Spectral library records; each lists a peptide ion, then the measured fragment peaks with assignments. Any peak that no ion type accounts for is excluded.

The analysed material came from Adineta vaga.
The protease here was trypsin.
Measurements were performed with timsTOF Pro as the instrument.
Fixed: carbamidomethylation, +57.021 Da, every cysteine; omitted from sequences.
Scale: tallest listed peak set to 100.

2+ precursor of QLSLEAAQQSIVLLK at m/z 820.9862
214.155 12 a(2)
242.152 40 b(2)
260.198 27 y(2)
311.174 11 b(3)-H2O
312.156 18 b(3)-NH3
329.183 63 b(3)
373.280 71 y(3)
424.256 36 b(4)-H2O
425.238 47 b(4)-NH3
442.267 60 b(4)
472.352 42 y(4)
553.298 60 b(5)-H2O
585.436 11 y(5)
600.360 20 y(11)²⁺
624.336 79 b(6)-H2O
672.466 67 y(6)
695.373 32 b(7)-H2O
841.445 21 b(8)
1038.518 12 b(10)-H2O
1169.630 9 b(11)
1181.685 22 y(11)-H2O
1182.671 15 y(11)-NH3
1183.674 18 y(11)-NH3 isotope
1199.700 100 y(11)
1250.680 25 b(12)-H2O
1312.785 21 y(12)
1399.813 30 y(13)
Confidence in the match: 99%

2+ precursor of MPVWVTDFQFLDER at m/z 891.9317
304.161 4 y(2)
328.168 14 b(3)
383.210 5 int. PVW
385.224 1 int. VWV
419.191 5 y(3)
482.278 7 int. PVWV
486.255 7 a(4)
502.231 1 int. WVTD
514.248 13 b(4)
532.273 3 y(4)
585.322 6 a(5)
613.317 14 b(5)
679.337 4 y(5)
714.363 6 b(6)
807.397 4 y(6)
829.389 3 b(7)
954.468 6 y(7)
976.463 2 b(8)
1069.497 8 y(8)
1153.517 2 y(9)-NH3
1170.545 22 y(9)
1269.611 12 y(10)
1455.690 9 y(11)
1479.696 1 b(12)
1554.762 2 y(12)
1633.803 2 y(13)-H2O
1651.810 13 y(13)
1782.852 100 precursor
Confidence in the match: 99%

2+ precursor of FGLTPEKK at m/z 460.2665
251.155 1 y(4)²⁺
275.209 19 y(2)
301.679 1 y(5)²⁺
310.141 2 int. TPE-H2O
318.181 5 b(3)
328.151 3 int. TPE
355.200 12 int. PEK
401.219 2 b(4)-H2O
404.250 4 y(3)
419.228 4 b(4)
451.259 1 precursor-H2O²⁺
456.247 11 int. TPEK
483.292 6 y(4)-H2O
501.302 100 y(4)
584.339 14 y(5)-H2O
602.351 49 y(5)
697.427 8 y(6)-H2O
715.437 22 y(6)
754.449 23 y(7)-H2O
772.458 86 y(7)
Confidence in the match: 99%

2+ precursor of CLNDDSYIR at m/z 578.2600
246.127 15 a(2)
288.204 2 y(2)
432.137 2 int. NDDS
434.243 1 y(3)-NH3
451.268 6 y(3)
520.285 3 y(4)-H2O
538.300 23 y(4)
653.329 20 y(5)
750.338 4 y(6)-H2O
768.357 30 y(6)
882.397 100 y(7)
978.452 2 y(8)-NH3
995.486 14 y(8)
Confidence in the match: 99%

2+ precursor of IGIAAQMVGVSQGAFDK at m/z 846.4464
284.195 4 b(3)
313.189 6 int. GIAA
402.181 5 int. AAQM
409.209 11 y(3)
480.246 4 y(4)
537.268 13 y(5)
665.327 15 y(6)
685.372 9 b(7)
752.356 48 y(7)
756.441 6 a(8)
784.438 31 b(8)
841.458 11 b(9)
851.426 17 y(8)
890.432 4 y(9)-H2O
908.448 100 y(9)
940.528 9 b(10)
1155.614 4 b(12)
1391.655 3 y(14)-NH3
1691.873 95 precursor
Confidence in the match: 99%